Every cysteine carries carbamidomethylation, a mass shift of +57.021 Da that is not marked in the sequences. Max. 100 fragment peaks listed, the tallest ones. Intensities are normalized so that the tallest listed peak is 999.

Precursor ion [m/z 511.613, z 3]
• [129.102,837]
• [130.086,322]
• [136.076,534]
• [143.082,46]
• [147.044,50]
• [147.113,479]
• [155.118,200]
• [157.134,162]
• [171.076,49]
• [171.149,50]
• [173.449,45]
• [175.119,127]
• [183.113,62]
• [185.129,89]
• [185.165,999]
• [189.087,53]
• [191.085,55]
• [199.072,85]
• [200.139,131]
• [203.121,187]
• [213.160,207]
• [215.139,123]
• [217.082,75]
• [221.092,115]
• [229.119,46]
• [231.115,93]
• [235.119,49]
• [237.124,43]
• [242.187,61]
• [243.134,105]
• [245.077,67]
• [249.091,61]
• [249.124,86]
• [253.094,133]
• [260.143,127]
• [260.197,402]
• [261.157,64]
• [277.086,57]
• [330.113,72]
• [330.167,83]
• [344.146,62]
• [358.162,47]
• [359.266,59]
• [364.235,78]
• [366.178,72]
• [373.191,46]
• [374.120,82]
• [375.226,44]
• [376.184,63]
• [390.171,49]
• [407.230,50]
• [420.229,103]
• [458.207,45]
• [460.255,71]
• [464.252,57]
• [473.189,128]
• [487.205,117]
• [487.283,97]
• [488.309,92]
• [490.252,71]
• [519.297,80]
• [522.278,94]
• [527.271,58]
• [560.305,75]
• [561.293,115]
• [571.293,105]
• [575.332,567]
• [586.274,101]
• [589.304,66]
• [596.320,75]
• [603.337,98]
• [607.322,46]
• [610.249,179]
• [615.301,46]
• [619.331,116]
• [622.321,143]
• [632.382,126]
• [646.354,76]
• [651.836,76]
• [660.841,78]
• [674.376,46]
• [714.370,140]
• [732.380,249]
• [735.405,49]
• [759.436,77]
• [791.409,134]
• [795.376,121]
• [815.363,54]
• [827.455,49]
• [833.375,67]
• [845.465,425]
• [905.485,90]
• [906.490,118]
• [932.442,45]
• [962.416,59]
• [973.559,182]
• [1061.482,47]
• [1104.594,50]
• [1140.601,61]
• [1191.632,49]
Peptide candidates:
* VIESMKIEDEVIK, 0.99
PTMs: none
Chemical formula: C67H117N15O23S
Intensity explained: 44%
Bond coverage: 11 of 12
Organism: Fusobacterium nucleatum
Stretches of unproven order: V1-I2
Identified fragments: 147.113 (y1); 260.197 (y2); 359.266 (y3); 488.309 (y4); 603.337 (y5); 732.380 (y6); 845.465 (y7); 973.559 (y8); 487.283 (y8(2+)); 1104.594 (y9); 1191.632 (y10); 596.320 (y10(2+)); 660.841 (y11(2+)); 213.160 (b2); 129.102 (y1-H2O); 130.086 (y1-NH3); 242.187 (y2-H2O); 714.370 (y6-H2O); 827.455 (y7-H2O); 651.836 (y11-H2O(2+)); 185.165 (a2); 330.167 (internal-IES); 344.146 (internal-DEV); 358.162 (internal-IED); 374.120 (internal-EDE); 473.189 (internal-EDEV); 487.205 (internal-IEDE)

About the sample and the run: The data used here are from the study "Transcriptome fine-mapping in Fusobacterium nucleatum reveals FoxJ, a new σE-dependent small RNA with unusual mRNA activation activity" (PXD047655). The sample analysed here came from Fusobacterium nucleatum subsp. nucleatum ATCC 23726. Conditions of this sample: strain: ATCC 23726; material: cells; genome: NZ_CP028109.1. The sample was digested using trypsin. Acquisition: HCD on Orbitrap Fusion.